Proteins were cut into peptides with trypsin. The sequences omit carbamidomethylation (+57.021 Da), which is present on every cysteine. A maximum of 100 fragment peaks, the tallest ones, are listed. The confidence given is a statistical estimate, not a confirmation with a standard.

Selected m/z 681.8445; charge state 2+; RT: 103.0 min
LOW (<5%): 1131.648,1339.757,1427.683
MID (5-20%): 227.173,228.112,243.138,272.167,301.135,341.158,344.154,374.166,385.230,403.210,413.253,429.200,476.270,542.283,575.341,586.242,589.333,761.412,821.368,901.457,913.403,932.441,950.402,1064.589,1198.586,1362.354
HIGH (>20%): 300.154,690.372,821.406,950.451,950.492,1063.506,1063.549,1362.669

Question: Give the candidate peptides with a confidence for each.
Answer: DAIIEMDVESLK (prob. 99%)

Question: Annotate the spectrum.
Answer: 300.154 [b3], 476.270 [y4], 542.283 [b5], 575.341 [y5], 690.372 [y6], 821.406 [y7], 932.441 [y8-H2O], 950.451 [y8], 1063.549 [y9], 1198.586 [b11-H2O]

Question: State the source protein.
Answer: Eukaryotic translation initiation factor 3 subunit J (D915_005523, A0A4E0RS78), residues 160 to 171.

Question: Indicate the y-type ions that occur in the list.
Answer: y4, y5, y6, y7, y8 and y9.

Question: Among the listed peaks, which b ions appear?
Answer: b3 and b5.